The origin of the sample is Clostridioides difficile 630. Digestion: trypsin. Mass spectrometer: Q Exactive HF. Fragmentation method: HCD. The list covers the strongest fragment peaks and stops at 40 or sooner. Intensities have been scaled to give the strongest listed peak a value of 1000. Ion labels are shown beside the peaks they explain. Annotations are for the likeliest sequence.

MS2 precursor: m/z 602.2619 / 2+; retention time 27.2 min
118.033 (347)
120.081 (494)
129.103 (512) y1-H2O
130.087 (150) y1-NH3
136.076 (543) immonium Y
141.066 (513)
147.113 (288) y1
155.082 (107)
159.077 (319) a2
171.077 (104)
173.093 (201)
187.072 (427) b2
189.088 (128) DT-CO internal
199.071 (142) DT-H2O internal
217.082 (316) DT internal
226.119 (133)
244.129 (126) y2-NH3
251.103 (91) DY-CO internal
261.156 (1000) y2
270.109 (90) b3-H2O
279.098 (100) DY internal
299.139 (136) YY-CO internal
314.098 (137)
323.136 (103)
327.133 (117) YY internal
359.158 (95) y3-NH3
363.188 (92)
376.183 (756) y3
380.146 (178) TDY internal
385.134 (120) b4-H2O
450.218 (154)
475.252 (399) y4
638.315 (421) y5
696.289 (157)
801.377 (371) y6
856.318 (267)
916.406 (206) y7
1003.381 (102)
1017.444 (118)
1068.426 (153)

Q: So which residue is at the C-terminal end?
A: Lysine, symbol K.

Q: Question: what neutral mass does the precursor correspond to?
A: Evaluating 2 × (m/z − 1.00728) gives 1202.509 Da.

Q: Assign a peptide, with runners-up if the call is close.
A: ADTDYYVN[Deamidated]NK [98%]

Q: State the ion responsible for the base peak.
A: Peak at m/z 261.156, assigned y2: the last 2 residues (NK), charge 1+.

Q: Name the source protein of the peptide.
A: Phage-related cell wall hydrolase (Endolysin) (CD630_18980, Q187L1), residues 148 to 157.

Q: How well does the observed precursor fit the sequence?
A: The computed m/z is 602.2619; the error is therefore +0.1 ppm.

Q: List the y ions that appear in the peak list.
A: y1, y2, y3, y4, y5, y6 and y7.